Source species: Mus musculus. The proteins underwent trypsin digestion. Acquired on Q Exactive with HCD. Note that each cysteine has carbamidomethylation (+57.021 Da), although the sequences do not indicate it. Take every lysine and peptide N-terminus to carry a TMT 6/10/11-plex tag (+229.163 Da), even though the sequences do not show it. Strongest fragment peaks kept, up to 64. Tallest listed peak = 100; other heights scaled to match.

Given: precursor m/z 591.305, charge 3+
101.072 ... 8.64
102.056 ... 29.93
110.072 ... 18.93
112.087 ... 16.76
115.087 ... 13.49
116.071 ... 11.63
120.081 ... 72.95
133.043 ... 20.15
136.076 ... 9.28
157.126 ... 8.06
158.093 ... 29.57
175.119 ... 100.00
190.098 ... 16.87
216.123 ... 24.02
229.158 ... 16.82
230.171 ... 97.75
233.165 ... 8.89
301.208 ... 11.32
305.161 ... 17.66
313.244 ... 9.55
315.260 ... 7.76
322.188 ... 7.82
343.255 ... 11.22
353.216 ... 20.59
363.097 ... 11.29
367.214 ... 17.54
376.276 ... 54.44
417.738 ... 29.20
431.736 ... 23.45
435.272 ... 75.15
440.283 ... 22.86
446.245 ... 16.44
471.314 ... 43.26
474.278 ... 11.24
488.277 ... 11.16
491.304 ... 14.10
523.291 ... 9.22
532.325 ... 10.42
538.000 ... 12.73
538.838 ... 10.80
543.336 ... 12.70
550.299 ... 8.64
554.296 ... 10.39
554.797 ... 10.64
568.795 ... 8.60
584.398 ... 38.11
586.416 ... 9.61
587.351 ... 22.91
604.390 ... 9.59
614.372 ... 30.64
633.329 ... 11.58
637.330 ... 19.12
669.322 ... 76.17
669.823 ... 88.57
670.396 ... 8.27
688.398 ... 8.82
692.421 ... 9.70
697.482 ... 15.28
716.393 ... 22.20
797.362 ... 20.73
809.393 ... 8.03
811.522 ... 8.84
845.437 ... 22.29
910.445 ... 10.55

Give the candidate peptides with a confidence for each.
ARFEELCSDLFR, secure, 99%

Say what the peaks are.
y1 +R = 175.119, y2 +F = 322.188, y3 +L = 435.272, y4 +D = 550.299, y5 +S = 637.330, y6 +C = 797.362, y7 +L = 910.445, b1 +A = 301.208, b2(2+) +R = 229.158, b4(2+) +FE = 367.214, b5(2+) +E = 431.736, b6(2+) +L = 488.277, b9(2+) +CSD = 669.322, y1-NH3 = 158.093, y2-NH3 = 305.161, b2-NH3 = 440.283, b3-NH3 = 587.351, b4-NH3 = 716.393, b5-NH3 = 845.437, int CSD = 363.097, Imm-E = 102.056, Imm-R-NH3 = 112.087, Imm-F = 120.081, Imm-C(cam) = 133.043, intact tag = 230.171, b9(2+) isotope = 669.823

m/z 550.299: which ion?
Peak m/z 550.299 -> y4: the last 4 residues (DLFR), charge 1+.